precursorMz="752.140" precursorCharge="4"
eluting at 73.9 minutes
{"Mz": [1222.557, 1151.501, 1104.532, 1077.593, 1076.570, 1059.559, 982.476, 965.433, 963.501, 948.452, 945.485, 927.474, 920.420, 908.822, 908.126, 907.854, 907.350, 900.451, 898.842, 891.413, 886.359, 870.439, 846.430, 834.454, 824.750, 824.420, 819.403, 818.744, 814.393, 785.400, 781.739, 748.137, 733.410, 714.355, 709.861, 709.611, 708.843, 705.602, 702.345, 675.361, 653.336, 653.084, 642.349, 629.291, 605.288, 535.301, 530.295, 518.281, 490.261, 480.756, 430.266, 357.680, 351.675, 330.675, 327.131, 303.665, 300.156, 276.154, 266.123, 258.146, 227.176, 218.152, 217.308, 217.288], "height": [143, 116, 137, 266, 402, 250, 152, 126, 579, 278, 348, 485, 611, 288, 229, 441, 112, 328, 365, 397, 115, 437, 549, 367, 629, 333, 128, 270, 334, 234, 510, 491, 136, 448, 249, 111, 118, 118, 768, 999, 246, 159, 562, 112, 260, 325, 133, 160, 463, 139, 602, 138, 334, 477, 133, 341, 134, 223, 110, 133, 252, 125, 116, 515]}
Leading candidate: AVLNHQGFDAGPLRLPLVAC(cam)TDEEARR (60%)
Neutral mass: 3004.531 Da
Peak labels:
330.675 y5++
708.843 y12++
675.361 y18+++
781.739 y21+++ +GFD
824.420 y22+++ +Q
908.126 y24+++ +NH
709.611 y25++++ +L
535.301 b5
982.476 b9
518.281 b5-NH3
965.433 b9-NH3
709.861 y25++++ M+1
824.750 y22+++ M+1

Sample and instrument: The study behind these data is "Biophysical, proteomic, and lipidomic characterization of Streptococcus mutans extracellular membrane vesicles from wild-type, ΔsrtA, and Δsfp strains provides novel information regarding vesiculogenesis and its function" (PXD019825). organism=Streptococcus mutans serotype C. Recorded for this sample: material: cytoplasmic membrane; medium: Terleckyj defined medium; genotype: wild type. The protease here was trypsin. The experiment used Q Exactive HF as its mass spectrometer.